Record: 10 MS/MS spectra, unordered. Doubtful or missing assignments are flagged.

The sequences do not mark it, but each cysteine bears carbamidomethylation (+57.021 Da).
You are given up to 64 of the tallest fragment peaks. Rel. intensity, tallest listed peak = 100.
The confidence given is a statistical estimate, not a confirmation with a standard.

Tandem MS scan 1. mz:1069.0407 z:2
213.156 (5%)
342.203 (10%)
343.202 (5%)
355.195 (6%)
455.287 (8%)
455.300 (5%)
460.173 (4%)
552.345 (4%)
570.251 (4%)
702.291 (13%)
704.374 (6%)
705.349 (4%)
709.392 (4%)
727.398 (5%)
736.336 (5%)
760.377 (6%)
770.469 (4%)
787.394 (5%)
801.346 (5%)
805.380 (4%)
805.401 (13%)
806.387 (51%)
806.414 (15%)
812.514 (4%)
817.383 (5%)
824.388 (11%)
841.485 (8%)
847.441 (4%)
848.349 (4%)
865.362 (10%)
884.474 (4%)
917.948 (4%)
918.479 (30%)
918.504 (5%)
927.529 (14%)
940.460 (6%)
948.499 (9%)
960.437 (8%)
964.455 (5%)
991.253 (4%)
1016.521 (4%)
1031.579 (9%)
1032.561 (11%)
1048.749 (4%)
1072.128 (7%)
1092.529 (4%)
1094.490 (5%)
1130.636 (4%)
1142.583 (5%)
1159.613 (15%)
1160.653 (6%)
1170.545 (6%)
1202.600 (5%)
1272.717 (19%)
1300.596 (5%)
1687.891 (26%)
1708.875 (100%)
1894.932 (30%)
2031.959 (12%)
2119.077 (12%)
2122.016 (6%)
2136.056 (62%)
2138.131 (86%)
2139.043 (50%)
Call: ELQSEDYLQIITDEEALK, high
Interpreted peaks:
213.156 (5%) "?"
342.203 (10%) "?"
343.202 (5%) "a(3)"
355.195 (6%) "?"
455.287 (8%) "?"
455.300 (5%) "?"
460.173 (4%) "?"
552.345 (4%) "?"
570.251 (4%) "b(5)-NH3"
702.291 (13%) "b(6)"
704.374 (6%) "?"
705.349 (4%) "?"
709.392 (4%) "y(12)-H2O++"
727.398 (5%) "?"
736.336 (5%) "?"
760.377 (6%) "?"
770.469 (4%) "?"
787.394 (5%) "y(7)-H2O"
801.346 (5%) "?"
805.380 (4%) "?"
805.401 (13%) "y(7)"
806.387 (51%) "?"
806.414 (15%) "?"
812.514 (4%) "?"
817.383 (5%) "?"
824.388 (11%) "?"
841.485 (8%) "?"
847.441 (4%) "?"
848.349 (4%) "?"
865.362 (10%) "b(7)"
884.474 (4%) "?"
917.948 (4%) "?"
918.479 (30%) "y(8)"
918.504 (5%) "?"
927.529 (14%) "?"
940.460 (6%) "?"
948.499 (9%) "?"
960.437 (8%) "b(8)-H2O"
964.455 (5%) "?"
991.253 (4%) "?"
1016.521 (4%) "?"
1031.579 (9%) "y(9)"
1032.561 (11%) "?"
1048.749 (4%) "?"
1072.128 (7%) "?"
1092.529 (4%) "?"
1094.490 (5%) "?"
1130.636 (4%) "?"
1142.583 (5%) "y(10)-NH3"
1159.613 (15%) "y(10)"
1160.653 (6%) "?"
1170.545 (6%) "?"
1202.600 (5%) "?"
1272.717 (19%) "y(11)"
1300.596 (5%) "?"
1687.891 (26%) "?"
1708.875 (100%) "?"
1894.932 (30%) "y(16)"
2031.959 (12%) "?"
2119.077 (12%) "?"
2122.016 (6%) "?"
2136.056 (62%) "?"
2138.131 (86%) "?"
2139.043 (50%) "?"

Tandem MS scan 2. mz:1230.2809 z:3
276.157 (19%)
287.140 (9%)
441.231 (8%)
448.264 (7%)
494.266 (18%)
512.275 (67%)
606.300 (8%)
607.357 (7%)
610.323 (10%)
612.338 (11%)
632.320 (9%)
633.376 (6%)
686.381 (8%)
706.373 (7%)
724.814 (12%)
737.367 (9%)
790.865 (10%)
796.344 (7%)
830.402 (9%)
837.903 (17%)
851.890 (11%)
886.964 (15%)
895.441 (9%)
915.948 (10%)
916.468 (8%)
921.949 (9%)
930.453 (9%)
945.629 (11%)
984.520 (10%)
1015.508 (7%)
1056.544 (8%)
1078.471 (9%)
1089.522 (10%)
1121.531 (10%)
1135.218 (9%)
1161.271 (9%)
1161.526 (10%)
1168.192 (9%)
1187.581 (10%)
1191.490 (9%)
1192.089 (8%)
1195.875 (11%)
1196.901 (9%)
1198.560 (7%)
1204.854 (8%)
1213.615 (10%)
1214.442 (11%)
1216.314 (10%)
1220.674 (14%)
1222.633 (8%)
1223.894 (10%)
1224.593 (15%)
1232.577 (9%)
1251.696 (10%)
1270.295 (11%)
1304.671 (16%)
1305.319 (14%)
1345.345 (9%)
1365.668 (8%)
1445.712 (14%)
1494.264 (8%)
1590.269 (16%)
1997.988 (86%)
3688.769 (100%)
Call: EATPLPPPENSSSPSSLPALGPLWTTNEEGGEAVEK, low
Interpreted peaks:
276.157 (19%) "y(2)"
287.140 (9%) "?"
441.231 (8%) "?"
448.264 (7%) "?"
494.266 (18%) "b(5)-H2O"
512.275 (67%) "b(5)"
606.300 (8%) "?"
607.357 (7%) "?"
610.323 (10%) "?"
612.338 (11%) "?"
632.320 (9%) "y(6)"
633.376 (6%) "?"
686.381 (8%) "?"
706.373 (7%) "b(7)"
724.814 (12%) "?"
737.367 (9%) "?"
790.865 (10%) "?"
796.344 (7%) "?"
830.402 (9%) "y(15)++"
837.903 (17%) "?"
851.890 (11%) "?"
886.964 (15%) "?"
895.441 (9%) "?"
915.948 (10%) "?"
916.468 (8%) "?"
921.949 (9%) "?"
930.453 (9%) "?"
945.629 (11%) "?"
984.520 (10%) "?"
1015.508 (7%) "?"
1056.544 (8%) "?"
1078.471 (9%) "?"
1089.522 (10%) "?"
1121.531 (10%) "?"
1135.218 (9%) "?"
1161.271 (9%) "?"
1161.526 (10%) "?"
1168.192 (9%) "?"
1187.581 (10%) "?"
1191.490 (9%) "?"
1192.089 (8%) "?"
1195.875 (11%) "?"
1196.901 (9%) "?"
1198.560 (7%) "?"
1204.854 (8%) "?"
1213.615 (10%) "?"
1214.442 (11%) "?"
1216.314 (10%) "?"
1220.674 (14%) "?"
1222.633 (8%) "?"
1223.894 (10%) "?"
1224.593 (15%) "precursor-NH3+++"
1232.577 (9%) "?"
1251.696 (10%) "?"
1270.295 (11%) "?"
1304.671 (16%) "?"
1305.319 (14%) "?"
1345.345 (9%) "?"
1365.668 (8%) "?"
1445.712 (14%) "?"
1494.264 (8%) "?"
1590.269 (16%) "?"
1997.988 (86%) "y(19)"
3688.769 (100%) "?"

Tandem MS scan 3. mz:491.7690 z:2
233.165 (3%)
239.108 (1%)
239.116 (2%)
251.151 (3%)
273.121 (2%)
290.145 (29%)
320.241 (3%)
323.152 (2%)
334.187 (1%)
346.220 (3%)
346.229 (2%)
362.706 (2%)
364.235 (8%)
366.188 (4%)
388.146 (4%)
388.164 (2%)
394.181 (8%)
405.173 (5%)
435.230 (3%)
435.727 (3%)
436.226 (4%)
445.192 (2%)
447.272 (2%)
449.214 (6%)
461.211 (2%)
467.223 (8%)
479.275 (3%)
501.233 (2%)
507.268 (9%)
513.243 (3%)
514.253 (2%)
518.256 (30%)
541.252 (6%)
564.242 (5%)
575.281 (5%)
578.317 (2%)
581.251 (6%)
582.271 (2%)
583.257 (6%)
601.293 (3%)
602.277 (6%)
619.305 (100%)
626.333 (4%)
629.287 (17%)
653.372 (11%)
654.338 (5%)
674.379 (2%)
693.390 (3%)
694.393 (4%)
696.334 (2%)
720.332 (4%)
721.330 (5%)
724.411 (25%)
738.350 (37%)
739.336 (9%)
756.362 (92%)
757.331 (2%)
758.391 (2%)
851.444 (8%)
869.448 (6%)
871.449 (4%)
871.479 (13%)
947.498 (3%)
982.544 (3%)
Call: LIHTLDDR, very high
Interpreted peaks:
233.165 (3%) "?"
239.108 (1%) "?"
239.116 (2%) "int. HT"
251.151 (3%) "int. IH"
273.121 (2%) "y(2)-NH3"
290.145 (29%) "y(2)"
320.241 (3%) "?"
323.152 (2%) "?"
334.187 (1%) "?"
346.220 (3%) "b(3)-H2O"
346.229 (2%) "?"
362.706 (2%) "?"
364.235 (8%) "b(3)"
366.188 (4%) "?"
388.146 (4%) "y(3)-NH3"
388.164 (2%) "?"
394.181 (8%) "?"
405.173 (5%) "y(3)"
435.230 (3%) "y(7)++"
435.727 (3%) "y(7)++ M+1"
436.226 (4%) "?"
445.192 (2%) "int. TLDD"
447.272 (2%) "b(4)-H2O"
449.214 (6%) "?"
461.211 (2%) "?"
467.223 (8%) "int. HTLD"
479.275 (3%) "?"
501.233 (2%) "y(4)-NH3"
507.268 (9%) "?"
513.243 (3%) "?"
514.253 (2%) "?"
518.256 (30%) "y(4)"
541.252 (6%) "?"
564.242 (5%) "?"
575.281 (5%) "?"
578.317 (2%) "?"
581.251 (6%) "?"
582.271 (2%) "?"
583.257 (6%) "?"
601.293 (3%) "y(5)-H2O"
602.277 (6%) "y(5)-NH3"
619.305 (100%) "y(5)"
626.333 (4%) "?"
629.287 (17%) "?"
653.372 (11%) "?"
654.338 (5%) "?"
674.379 (2%) "?"
693.390 (3%) "b(6)"
694.393 (4%) "?"
696.334 (2%) "?"
720.332 (4%) "?"
721.330 (5%) "?"
724.411 (25%) "?"
738.350 (37%) "y(6)-H2O"
739.336 (9%) "y(6)-NH3"
756.362 (92%) "y(6)"
757.331 (2%) "?"
758.391 (2%) "?"
851.444 (8%) "y(7)-H2O"
869.448 (6%) "y(7)"
871.449 (4%) "?"
871.479 (13%) "?"
947.498 (3%) "?"
982.544 (3%) "?"

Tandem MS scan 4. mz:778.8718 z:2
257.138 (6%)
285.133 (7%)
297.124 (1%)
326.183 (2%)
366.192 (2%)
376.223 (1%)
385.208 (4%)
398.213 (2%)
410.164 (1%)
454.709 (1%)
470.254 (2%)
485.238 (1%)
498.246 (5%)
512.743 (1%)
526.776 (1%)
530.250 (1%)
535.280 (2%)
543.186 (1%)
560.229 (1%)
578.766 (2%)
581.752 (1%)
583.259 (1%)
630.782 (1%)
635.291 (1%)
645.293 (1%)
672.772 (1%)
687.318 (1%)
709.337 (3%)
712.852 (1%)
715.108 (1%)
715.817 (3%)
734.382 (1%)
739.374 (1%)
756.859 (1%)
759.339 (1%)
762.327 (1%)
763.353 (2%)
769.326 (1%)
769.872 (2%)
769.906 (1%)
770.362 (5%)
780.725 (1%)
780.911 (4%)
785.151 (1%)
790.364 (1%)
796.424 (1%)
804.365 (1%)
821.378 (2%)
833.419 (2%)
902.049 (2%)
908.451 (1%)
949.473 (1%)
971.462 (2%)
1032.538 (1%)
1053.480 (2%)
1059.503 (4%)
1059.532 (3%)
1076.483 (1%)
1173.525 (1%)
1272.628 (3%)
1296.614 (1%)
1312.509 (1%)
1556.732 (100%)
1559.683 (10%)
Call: HFVNPNSQEEIDK, high
Interpreted peaks:
257.138 (6%) "a(2)"
285.133 (7%) "b(2)"
297.124 (1%) "?"
326.183 (2%) "?"
366.192 (2%) "b(3)-H2O"
376.223 (1%) "?"
385.208 (4%) "?"
398.213 (2%) "?"
410.164 (1%) "?"
454.709 (1%) "?"
470.254 (2%) "a(4)"
485.238 (1%) "?"
498.246 (5%) "b(4)"
512.743 (1%) "?"
526.776 (1%) "?"
530.250 (1%) "y(9)++"
535.280 (2%) "?"
543.186 (1%) "?"
560.229 (1%) "?"
578.766 (2%) "y(10)-NH3++"
581.752 (1%) "?"
583.259 (1%) "b(10)-NH3++"
630.782 (1%) "?"
635.291 (1%) "?"
645.293 (1%) "?"
672.772 (1%) "?"
687.318 (1%) "?"
709.337 (3%) "b(6)"
712.852 (1%) "?"
715.108 (1%) "?"
715.817 (3%) "?"
734.382 (1%) "?"
739.374 (1%) "?"
756.859 (1%) "?"
759.339 (1%) "?"
762.327 (1%) "?"
763.353 (2%) "?"
769.326 (1%) "?"
769.872 (2%) "precursor-H2O++"
769.906 (1%) "?"
770.362 (5%) "precursor-NH3++"
780.725 (1%) "?"
780.911 (4%) "?"
785.151 (1%) "?"
790.364 (1%) "?"
796.424 (1%) "?"
804.365 (1%) "?"
821.378 (2%) "?"
833.419 (2%) "?"
902.049 (2%) "?"
908.451 (1%) "?"
949.473 (1%) "?"
971.462 (2%) "?"
1032.538 (1%) "?"
1053.480 (2%) "b(9)"
1059.503 (4%) "y(9)"
1059.532 (3%) "?"
1076.483 (1%) "?"
1173.525 (1%) "y(10)"
1272.628 (3%) "y(11)"
1296.614 (1%) "?"
1312.509 (1%) "?"
1556.732 (100%) "precursor"
1559.683 (10%) "?"

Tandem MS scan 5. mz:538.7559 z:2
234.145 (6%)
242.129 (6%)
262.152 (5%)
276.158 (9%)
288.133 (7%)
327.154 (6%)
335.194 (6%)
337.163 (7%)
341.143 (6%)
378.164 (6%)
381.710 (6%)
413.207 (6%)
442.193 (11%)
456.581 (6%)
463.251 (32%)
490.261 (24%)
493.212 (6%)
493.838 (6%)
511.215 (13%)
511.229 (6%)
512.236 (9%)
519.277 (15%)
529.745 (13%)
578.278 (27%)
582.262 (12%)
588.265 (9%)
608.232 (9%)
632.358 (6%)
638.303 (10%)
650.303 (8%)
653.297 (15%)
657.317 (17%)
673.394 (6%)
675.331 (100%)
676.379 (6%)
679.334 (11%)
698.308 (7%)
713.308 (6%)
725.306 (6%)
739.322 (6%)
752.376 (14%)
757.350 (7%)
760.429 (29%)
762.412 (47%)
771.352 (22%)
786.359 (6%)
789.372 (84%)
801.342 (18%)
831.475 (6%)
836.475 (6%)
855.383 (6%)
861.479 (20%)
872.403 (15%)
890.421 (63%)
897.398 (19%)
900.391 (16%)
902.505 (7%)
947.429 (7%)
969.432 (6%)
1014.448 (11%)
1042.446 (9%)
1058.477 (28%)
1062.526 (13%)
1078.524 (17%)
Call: WTNPDGATSK, very high
Interpreted peaks:
234.145 (6%) "y(2)"
242.129 (6%) "?"
262.152 (5%) "?"
276.158 (9%) "?"
288.133 (7%) "b(2)"
327.154 (6%) "?"
335.194 (6%) "y(3)"
337.163 (7%) "?"
341.143 (6%) "int. PDGA"
378.164 (6%) "?"
381.710 (6%) "?"
413.207 (6%) "?"
442.193 (11%) "int. PDGAT"
456.581 (6%) "?"
463.251 (32%) "y(5)"
490.261 (24%) "?"
493.212 (6%) "?"
493.838 (6%) "?"
511.215 (13%) "?"
511.229 (6%) "?"
512.236 (9%) "?"
519.277 (15%) "?"
529.745 (13%) "precursor-H2O++"
578.278 (27%) "y(6)"
582.262 (12%) "?"
588.265 (9%) "?"
608.232 (9%) "?"
632.358 (6%) "?"
638.303 (10%) "?"
650.303 (8%) "?"
653.297 (15%) "?"
657.317 (17%) "y(7)-H2O"
673.394 (6%) "?"
675.331 (100%) "y(7)"
676.379 (6%) "?"
679.334 (11%) "?"
698.308 (7%) "?"
713.308 (6%) "?"
725.306 (6%) "?"
739.322 (6%) "?"
752.376 (14%) "?"
757.350 (7%) "?"
760.429 (29%) "?"
762.412 (47%) "?"
771.352 (22%) "?"
786.359 (6%) "?"
789.372 (84%) "y(8)"
801.342 (18%) "?"
831.475 (6%) "?"
836.475 (6%) "?"
855.383 (6%) "?"
861.479 (20%) "?"
872.403 (15%) "y(9)-H2O"
890.421 (63%) "y(9)"
897.398 (19%) "?"
900.391 (16%) "?"
902.505 (7%) "?"
947.429 (7%) "?"
969.432 (6%) "?"
1014.448 (11%) "?"
1042.446 (9%) "?"
1058.477 (28%) "?"
1062.526 (13%) "?"
1078.524 (17%) "?"

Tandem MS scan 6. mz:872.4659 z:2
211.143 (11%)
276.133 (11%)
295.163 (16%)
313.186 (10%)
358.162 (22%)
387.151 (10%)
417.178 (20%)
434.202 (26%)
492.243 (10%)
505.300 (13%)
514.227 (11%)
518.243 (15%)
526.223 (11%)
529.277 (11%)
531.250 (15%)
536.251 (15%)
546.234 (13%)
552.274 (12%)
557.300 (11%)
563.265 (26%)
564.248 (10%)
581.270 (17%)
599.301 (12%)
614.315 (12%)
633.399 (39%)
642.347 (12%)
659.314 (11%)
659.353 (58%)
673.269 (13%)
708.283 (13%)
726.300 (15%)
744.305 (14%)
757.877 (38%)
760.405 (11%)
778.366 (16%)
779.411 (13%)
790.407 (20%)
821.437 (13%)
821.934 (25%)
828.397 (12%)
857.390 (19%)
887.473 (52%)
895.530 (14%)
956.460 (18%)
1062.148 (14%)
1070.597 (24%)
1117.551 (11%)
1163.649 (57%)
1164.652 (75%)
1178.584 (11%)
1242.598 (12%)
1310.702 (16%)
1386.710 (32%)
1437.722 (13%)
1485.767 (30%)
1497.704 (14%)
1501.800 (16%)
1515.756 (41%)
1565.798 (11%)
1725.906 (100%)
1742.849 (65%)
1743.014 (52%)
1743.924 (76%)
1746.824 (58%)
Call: QFGTFPGNYVKPLYL, very high
Interpreted peaks:
211.143 (11%) "?"
276.133 (11%) "b(2)"
295.163 (16%) "y(2)"
313.186 (10%) "?"
358.162 (22%) "?"
387.151 (10%) "?"
417.178 (20%) "b(4)-NH3"
434.202 (26%) "b(4)"
492.243 (10%) "?"
505.300 (13%) "y(4)"
514.227 (11%) "?"
518.243 (15%) "?"
526.223 (11%) "?"
529.277 (11%) "?"
531.250 (15%) "?"
536.251 (15%) "?"
546.234 (13%) "?"
552.274 (12%) "?"
557.300 (11%) "?"
563.265 (26%) "b(5)-H2O"
564.248 (10%) "b(5)-NH3"
581.270 (17%) "b(5)"
599.301 (12%) "?"
614.315 (12%) "?"
633.399 (39%) "y(5)"
642.347 (12%) "?"
659.314 (11%) "?"
659.353 (58%) "?"
673.269 (13%) "?"
708.283 (13%) "?"
726.300 (15%) "?"
744.305 (14%) "?"
757.877 (38%) "?"
760.405 (11%) "?"
778.366 (16%) "?"
779.411 (13%) "?"
790.407 (20%) "?"
821.437 (13%) "?"
821.934 (25%) "?"
828.397 (12%) "?"
857.390 (19%) "?"
887.473 (52%) "?"
895.530 (14%) "y(7)"
956.460 (18%) "?"
1062.148 (14%) "?"
1070.597 (24%) "?"
1117.551 (11%) "?"
1163.649 (57%) "y(10)"
1164.652 (75%) "y(10) M+1"
1178.584 (11%) "?"
1242.598 (12%) "?"
1310.702 (16%) "y(11)"
1386.710 (32%) "?"
1437.722 (13%) "?"
1485.767 (30%) "?"
1497.704 (14%) "?"
1501.800 (16%) "?"
1515.756 (41%) "?"
1565.798 (11%) "?"
1725.906 (100%) "?"
1742.849 (65%) "?"
1743.014 (52%) "?"
1743.924 (76%) "?"
1746.824 (58%) "?"

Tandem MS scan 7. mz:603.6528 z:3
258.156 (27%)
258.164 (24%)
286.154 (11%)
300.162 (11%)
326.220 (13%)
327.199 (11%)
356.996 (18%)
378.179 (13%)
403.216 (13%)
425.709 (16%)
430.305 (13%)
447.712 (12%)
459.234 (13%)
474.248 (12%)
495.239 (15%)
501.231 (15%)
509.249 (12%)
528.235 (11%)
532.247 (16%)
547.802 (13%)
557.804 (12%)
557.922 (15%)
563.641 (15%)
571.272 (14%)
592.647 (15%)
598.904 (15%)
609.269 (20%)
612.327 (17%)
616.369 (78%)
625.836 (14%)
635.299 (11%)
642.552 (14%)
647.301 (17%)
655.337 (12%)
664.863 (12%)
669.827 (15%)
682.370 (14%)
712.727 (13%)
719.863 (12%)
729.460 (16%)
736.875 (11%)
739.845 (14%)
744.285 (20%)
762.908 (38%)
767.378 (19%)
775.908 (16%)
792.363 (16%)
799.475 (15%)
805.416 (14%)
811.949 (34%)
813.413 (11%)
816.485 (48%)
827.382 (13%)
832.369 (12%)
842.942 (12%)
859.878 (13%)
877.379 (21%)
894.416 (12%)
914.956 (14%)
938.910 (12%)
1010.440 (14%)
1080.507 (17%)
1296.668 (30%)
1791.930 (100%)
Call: WVLNHEDVSLGELLGK, very high
Interpreted peaks:
258.156 (27%) "?"
258.164 (24%) "a(2)"
286.154 (11%) "b(2)"
300.162 (11%) "?"
326.220 (13%) "?"
327.199 (11%) "?"
356.996 (18%) "?"
378.179 (13%) "?"
403.216 (13%) "?"
425.709 (16%) "?"
430.305 (13%) "y(4)"
447.712 (12%) "b(7)++"
459.234 (13%) "?"
474.248 (12%) "?"
495.239 (15%) "?"
501.231 (15%) "?"
509.249 (12%) "?"
528.235 (11%) "?"
532.247 (16%) "b(9)-NH3++"
547.802 (13%) "?"
557.804 (12%) "?"
557.922 (15%) "?"
563.641 (15%) "?"
571.272 (14%) "?"
592.647 (15%) "?"
598.904 (15%) "?"
609.269 (20%) "?"
612.327 (17%) "?"
616.369 (78%) "y(6)"
625.836 (14%) "?"
635.299 (11%) "?"
642.552 (14%) "?"
647.301 (17%) "?"
655.337 (12%) "?"
664.863 (12%) "?"
669.827 (15%) "?"
682.370 (14%) "?"
712.727 (13%) "?"
719.863 (12%) "?"
729.460 (16%) "y(7)"
736.875 (11%) "?"
739.845 (14%) "?"
744.285 (20%) "?"
762.908 (38%) "?"
767.378 (19%) "?"
775.908 (16%) "?"
792.363 (16%) "?"
799.475 (15%) "?"
805.416 (14%) "?"
811.949 (34%) "y(15)++"
813.413 (11%) "?"
816.485 (48%) "y(8)"
827.382 (13%) "?"
832.369 (12%) "?"
842.942 (12%) "?"
859.878 (13%) "?"
877.379 (21%) "b(7)-NH3"
894.416 (12%) "b(7)"
914.956 (14%) "?"
938.910 (12%) "?"
1010.440 (14%) "?"
1080.507 (17%) "b(9)"
1296.668 (30%) "y(12)"
1791.930 (100%) "?"

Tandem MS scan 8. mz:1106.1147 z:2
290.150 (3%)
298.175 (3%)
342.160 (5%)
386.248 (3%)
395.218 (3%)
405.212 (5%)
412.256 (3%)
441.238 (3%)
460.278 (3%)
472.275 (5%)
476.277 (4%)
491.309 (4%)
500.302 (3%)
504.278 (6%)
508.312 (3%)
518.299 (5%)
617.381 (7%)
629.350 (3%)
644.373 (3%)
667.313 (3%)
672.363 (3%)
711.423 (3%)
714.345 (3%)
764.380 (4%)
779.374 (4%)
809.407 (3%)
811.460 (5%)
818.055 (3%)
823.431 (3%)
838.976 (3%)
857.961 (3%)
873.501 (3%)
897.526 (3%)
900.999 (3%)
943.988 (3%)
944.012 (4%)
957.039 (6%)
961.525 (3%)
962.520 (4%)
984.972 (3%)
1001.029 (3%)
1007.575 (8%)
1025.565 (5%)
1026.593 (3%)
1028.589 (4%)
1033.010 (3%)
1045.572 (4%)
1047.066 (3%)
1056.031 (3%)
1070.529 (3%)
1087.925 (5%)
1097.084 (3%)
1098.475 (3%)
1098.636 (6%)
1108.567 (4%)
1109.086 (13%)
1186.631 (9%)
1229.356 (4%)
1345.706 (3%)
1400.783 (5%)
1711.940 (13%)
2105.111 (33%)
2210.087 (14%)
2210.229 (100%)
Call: EGILSPLTTLPSEALQTEAIK, high
Interpreted peaks:
290.150 (3%) "?"
298.175 (3%) "?"
342.160 (5%) "?"
386.248 (3%) "?"
395.218 (3%) "?"
405.212 (5%) "?"
412.256 (3%) "?"
441.238 (3%) "?"
460.278 (3%) "y(4)"
472.275 (5%) "?"
476.277 (4%) "?"
491.309 (4%) "?"
500.302 (3%) "?"
504.278 (6%) "?"
508.312 (3%) "?"
518.299 (5%) "?"
617.381 (7%) "?"
629.350 (3%) "?"
644.373 (3%) "?"
667.313 (3%) "?"
672.363 (3%) "y(6)-NH3"
711.423 (3%) "?"
714.345 (3%) "?"
764.380 (4%) "?"
779.374 (4%) "?"
809.407 (3%) "?"
811.460 (5%) "b(8)"
818.055 (3%) "?"
823.431 (3%) "?"
838.976 (3%) "?"
857.961 (3%) "?"
873.501 (3%) "y(8)"
897.526 (3%) "?"
900.999 (3%) "?"
943.988 (3%) "?"
944.012 (4%) "?"
957.039 (6%) "?"
961.525 (3%) "?"
962.520 (4%) "?"
984.972 (3%) "?"
1001.029 (3%) "?"
1007.575 (8%) "b(10)-H2O"
1025.565 (5%) "?"
1026.593 (3%) "?"
1028.589 (4%) "?"
1033.010 (3%) "?"
1045.572 (4%) "?"
1047.066 (3%) "?"
1056.031 (3%) "?"
1070.529 (3%) "?"
1087.925 (5%) "?"
1097.084 (3%) "precursor-H2O++"
1098.475 (3%) "?"
1098.636 (6%) "?"
1108.567 (4%) "?"
1109.086 (13%) "?"
1186.631 (9%) "y(11)"
1229.356 (4%) "?"
1345.706 (3%) "?"
1400.783 (5%) "y(13)"
1711.940 (13%) "y(16)"
2105.111 (33%) "?"
2210.087 (14%) "?"
2210.229 (100%) "?"

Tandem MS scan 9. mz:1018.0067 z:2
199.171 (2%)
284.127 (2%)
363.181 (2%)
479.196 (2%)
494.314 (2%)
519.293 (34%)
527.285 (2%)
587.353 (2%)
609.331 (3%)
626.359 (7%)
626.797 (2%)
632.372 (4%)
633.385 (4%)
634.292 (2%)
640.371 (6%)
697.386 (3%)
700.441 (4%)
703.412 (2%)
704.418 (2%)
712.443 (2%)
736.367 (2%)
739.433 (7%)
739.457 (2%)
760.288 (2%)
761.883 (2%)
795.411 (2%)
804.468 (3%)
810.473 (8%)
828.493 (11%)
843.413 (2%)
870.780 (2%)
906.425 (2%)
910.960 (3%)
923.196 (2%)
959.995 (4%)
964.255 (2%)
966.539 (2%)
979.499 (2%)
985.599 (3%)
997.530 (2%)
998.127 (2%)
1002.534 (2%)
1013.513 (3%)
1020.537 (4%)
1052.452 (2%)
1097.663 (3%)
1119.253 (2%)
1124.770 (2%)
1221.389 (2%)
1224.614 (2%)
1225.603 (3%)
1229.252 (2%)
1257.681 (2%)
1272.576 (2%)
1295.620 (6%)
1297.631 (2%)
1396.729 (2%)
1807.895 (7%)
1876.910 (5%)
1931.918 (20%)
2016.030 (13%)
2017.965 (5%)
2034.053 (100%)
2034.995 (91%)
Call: GTGFDGDQCLGVQLLELGR, high
Interpreted peaks:
199.171 (2%) "?"
284.127 (2%) "?"
363.181 (2%) "?"
479.196 (2%) "?"
494.314 (2%) "?"
519.293 (34%) "?"
527.285 (2%) "?"
587.353 (2%) "y(5)"
609.331 (3%) "?"
626.359 (7%) "?"
626.797 (2%) "?"
632.372 (4%) "?"
633.385 (4%) "?"
634.292 (2%) "?"
640.371 (6%) "?"
697.386 (3%) "?"
700.441 (4%) "y(6)"
703.412 (2%) "?"
704.418 (2%) "?"
712.443 (2%) "?"
736.367 (2%) "?"
739.433 (7%) "?"
739.457 (2%) "?"
760.288 (2%) "b(8)-H2O"
761.883 (2%) "?"
795.411 (2%) "?"
804.468 (3%) "?"
810.473 (8%) "y(7)-H2O"
828.493 (11%) "y(7)"
843.413 (2%) "?"
870.780 (2%) "?"
906.425 (2%) "?"
910.960 (3%) "?"
923.196 (2%) "?"
959.995 (4%) "?"
964.255 (2%) "?"
966.539 (2%) "?"
979.499 (2%) "?"
985.599 (3%) "?"
997.530 (2%) "?"
998.127 (2%) "?"
1002.534 (2%) "?"
1013.513 (3%) "?"
1020.537 (4%) "?"
1052.452 (2%) "?"
1097.663 (3%) "y(10)"
1119.253 (2%) "?"
1124.770 (2%) "?"
1221.389 (2%) "?"
1224.614 (2%) "?"
1225.603 (3%) "?"
1229.252 (2%) "?"
1257.681 (2%) "y(11)"
1272.576 (2%) "?"
1295.620 (6%) "?"
1297.631 (2%) "?"
1396.729 (2%) "?"
1807.895 (7%) "?"
1876.910 (5%) "y(17)"
1931.918 (20%) "?"
2016.030 (13%) "?"
2017.965 (5%) "?"
2034.053 (100%) "?"
2034.995 (91%) "precursor"

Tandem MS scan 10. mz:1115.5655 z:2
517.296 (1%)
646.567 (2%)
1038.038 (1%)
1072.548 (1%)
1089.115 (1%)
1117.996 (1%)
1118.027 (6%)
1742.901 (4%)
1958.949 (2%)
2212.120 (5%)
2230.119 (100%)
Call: TGISEGHTVYIVHDGFEGLAK, low
Interpreted peaks:
517.296 (1%) "y(5)"
646.567 (2%) "?"
1038.038 (1%) "?"
1072.548 (1%) "y(10)"
1089.115 (1%) "?"
1117.996 (1%) "?"
1118.027 (6%) "?"
1742.901 (4%) "y(16)"
1958.949 (2%) "y(18)"
2212.120 (5%) "?"
2230.119 (100%) "precursor"

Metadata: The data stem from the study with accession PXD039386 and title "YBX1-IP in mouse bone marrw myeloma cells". The sample derives from Mus musculus. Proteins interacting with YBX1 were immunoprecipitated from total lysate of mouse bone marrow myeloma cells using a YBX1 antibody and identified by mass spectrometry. Conditions of this sample: material: bone marrow myeloma cells; treatment: immunoprecipitation with anti-YBX1 antibody; extract: YBX1 immunoprecipitate, in-gel trypsin digest. enzyme=trypsin. The mass spectrometer used was Q Exactive HF, with CID as the fragmentation method.